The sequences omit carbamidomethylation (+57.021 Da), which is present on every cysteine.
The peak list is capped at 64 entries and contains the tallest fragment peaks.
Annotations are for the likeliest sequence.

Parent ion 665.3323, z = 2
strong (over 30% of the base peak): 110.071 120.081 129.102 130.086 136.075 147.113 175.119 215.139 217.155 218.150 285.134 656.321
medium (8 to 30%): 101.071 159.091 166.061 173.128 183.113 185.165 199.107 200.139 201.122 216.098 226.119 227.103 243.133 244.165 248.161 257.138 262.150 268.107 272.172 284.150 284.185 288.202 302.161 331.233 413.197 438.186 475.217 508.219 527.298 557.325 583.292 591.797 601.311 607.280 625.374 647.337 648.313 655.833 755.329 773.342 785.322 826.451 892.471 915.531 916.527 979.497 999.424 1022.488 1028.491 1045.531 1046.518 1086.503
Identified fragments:
- 147.113: y1
- 218.150: y2
- 331.233: y3
- 557.325: y5
- 892.471: y8
- 1045.531: y9
- 591.797: y10^2
- 285.134: b2
- 438.186: b3
- 773.342: b6
- 999.424: b8
- 129.102: y1-H2O
- 130.086: y1-NH3
- 200.139: y2-H2O
- 201.122: y2-NH3
- 1028.491: y9-NH3
- 583.292: y10-NH3^2
- 755.329: b6-H2O
- 257.138: a2
- 656.321: prec-H2O^2
- 199.107: PE-CO internal
- 215.139: EI-CO internal
- 227.103: PE internal
- 243.133: EI internal
- 110.071: imm. H
- 120.081: imm. F
Top candidate: FHH(+15.99)TFSPEIAK
Assignment confidence: strong
Calculated monoisotopic mass: 1328.6513 Da; Backbone bonds with an ion: 7 of 10; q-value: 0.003; Organism: Mus musculus

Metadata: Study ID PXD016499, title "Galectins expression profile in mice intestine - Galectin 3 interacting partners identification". The analysed material came from Mus musculus. The study asks whether glycolipid- and galectin-driven (GL-Lect) endocytosis operates in mouse intestinal enterocytes. Galectins in jejunum enterocyte lysates were enriched with lactose beads and identified by MS. His-tagged galectin-3 bound to jejunum (versus PBS alone) was pulled down with Ni-NTA to identify its binding partners. Jejunum enterocyte lysates (Triton X-100/NP40); lactose-agarose pull-down with on-bead trypsin/LysC digestion, or Gal3-His Ni-NTA pull-down, SDS-PAGE band, in-gel digestion, StageTip desalting; nanoLC-MS/MS on Q Exactive HF-X or Orbitrap Fusion. Sample conditions: strain: C57BL/6; material: jejunum enterocytes. Cleaved with trypsin. Fragmented by HCD.